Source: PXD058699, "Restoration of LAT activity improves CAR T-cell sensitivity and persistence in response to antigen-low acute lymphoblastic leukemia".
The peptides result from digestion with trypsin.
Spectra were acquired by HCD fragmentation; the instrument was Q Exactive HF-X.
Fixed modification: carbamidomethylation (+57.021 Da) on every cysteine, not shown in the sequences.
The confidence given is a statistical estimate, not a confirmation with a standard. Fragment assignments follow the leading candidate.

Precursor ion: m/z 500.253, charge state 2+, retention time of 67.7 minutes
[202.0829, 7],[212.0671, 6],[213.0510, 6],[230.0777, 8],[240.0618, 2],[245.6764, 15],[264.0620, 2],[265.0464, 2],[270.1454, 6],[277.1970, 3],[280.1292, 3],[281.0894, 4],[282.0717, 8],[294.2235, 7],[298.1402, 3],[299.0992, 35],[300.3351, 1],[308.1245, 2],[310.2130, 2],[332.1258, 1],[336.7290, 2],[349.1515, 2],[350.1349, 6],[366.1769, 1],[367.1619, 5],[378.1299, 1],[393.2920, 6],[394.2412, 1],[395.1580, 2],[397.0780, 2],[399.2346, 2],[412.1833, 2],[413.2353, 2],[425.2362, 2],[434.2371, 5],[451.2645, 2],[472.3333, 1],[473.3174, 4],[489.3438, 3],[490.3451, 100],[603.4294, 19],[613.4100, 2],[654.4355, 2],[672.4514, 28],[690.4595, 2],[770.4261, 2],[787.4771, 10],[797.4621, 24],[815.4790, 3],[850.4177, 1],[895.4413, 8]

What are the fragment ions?
| m/z | ion |
|---|---|
| 294.2235 | y(2) +LR[+6.0201] |
| 393.2920 | y(3) +V |
| 490.3451 | y(4) +P |
| 245.6764 | y(4)^2 |
| 603.4294 | y(5) +L |
| 770.4261 | y(6) +S[+79.9663] |
| 230.0777 | b(2) +ND |
| 397.0780 | b(3) +S[+79.9663] |
| 277.1970 | y(2)-17 |
| 472.3333 | y(4)-18 |
| 473.3174 | y(4)-17 |
| 672.4514 | y(6)-98 |
| 336.7290 | y(6)-98^2 |
| 787.4771 | y(7)-98 |
| 394.2412 | y(7)-98^2 |
| 212.0671 | b(2)-18 |
| 213.0510 | b(2)-17 |
| 299.0992 | b(3)-98 |
| 412.1833 | b(4)-98 |
| 202.0829 | a(2) |
| 451.2645 | precursor-98^2 |
| 281.0894 | internal S[+79.9663]L |
| 310.2130 | internal LPV |

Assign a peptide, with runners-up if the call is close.
NDS[+79.9663]LPVLR[+6.0201] (secure, 99%)